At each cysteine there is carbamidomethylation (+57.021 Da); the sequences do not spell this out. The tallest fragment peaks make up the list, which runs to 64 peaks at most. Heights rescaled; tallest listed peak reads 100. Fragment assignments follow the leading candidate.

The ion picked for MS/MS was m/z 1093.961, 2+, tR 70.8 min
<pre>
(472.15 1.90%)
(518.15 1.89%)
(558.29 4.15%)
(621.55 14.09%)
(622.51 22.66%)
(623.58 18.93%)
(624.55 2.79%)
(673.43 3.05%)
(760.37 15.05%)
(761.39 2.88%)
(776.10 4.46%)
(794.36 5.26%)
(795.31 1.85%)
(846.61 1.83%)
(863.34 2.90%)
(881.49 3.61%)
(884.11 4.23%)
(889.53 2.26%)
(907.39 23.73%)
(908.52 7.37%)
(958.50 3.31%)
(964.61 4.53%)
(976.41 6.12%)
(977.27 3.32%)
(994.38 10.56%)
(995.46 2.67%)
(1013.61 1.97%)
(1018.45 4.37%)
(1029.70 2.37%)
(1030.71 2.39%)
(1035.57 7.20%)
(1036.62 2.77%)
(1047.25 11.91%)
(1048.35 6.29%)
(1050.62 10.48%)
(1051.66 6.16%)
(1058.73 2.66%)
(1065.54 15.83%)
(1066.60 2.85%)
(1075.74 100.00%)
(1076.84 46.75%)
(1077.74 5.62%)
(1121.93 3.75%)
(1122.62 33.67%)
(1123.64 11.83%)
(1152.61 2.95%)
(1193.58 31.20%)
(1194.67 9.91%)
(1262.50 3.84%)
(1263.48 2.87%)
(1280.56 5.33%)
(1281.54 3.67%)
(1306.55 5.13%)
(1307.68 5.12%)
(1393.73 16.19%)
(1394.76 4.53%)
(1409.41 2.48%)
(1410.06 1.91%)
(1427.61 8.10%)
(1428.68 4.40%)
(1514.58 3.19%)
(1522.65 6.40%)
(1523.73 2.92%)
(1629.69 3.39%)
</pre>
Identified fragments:
| m/z | ion |
|---|---|
| 558.29 | y5 |
| 673.43 | y6 |
| 760.37 | y7 |
| 907.39 | y8 |
| 1035.57 | y9 |
| 1122.62 | y10 |
| 1193.58 | y11 |
| 1306.55 | y12 |
| 1393.73 | y13 |
| 1522.65 | y14 |
| 1050.62 | y19++ |
| 518.15 | b5 |
| 794.36 | b7 |
| 881.49 | b8 |
| 994.38 | b9 |
| 1065.54 | b10 |
| 1152.61 | b11 |
| 1280.56 | b12 |
| 1427.61 | b13 |
| 1514.58 | b14 |
| 1629.69 | b15 |
| 889.53 | y8-H2O |
| 1018.45 | y9-NH3 |
| 863.34 | b8-H2O |
| 976.41 | b9-H2O |
| 1262.50 | b12-H2O |
| 761.39 | y7 isotope |
| 795.31 | b7 isotope |
| 908.52 | y8 isotope |
| 977.27 | b9-H2O isotope |
| 995.46 | b9 isotope |
| 1036.62 | y9 isotope |
| 1066.60 | b10 isotope |
| 1123.64 | y10 isotope |
| 1194.67 | y11 isotope |
| 1281.54 | b12 isotope |
| 1307.68 | y12 isotope |
| 1394.76 | y13 isotope |
| 1428.68 | b13 isotope |
| 1523.73 | y14 isotope |
Possible identities:
1. SGEEDFESLASQFSDCSSAK[Label:13C(6)] | 99%
Elemental formula: C83[13C]6H133N23O39S; Theoretical neutral mass: 2185.9053 Da; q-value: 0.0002; Measured neutral mass: 2185.907 Da

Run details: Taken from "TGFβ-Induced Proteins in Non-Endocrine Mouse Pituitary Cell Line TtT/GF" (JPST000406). Sample source (organism): Mus musculus. The sample: strain: TtT/GF; material: cultured cells; silac mix: vehicle (light) and TGFβ (heavy); fraction: fraction 1. Cleavage enzyme: trypsin. Acquisition was done on LTQ Orbitrap. Fragment m/z values are accurate only to about 0.5.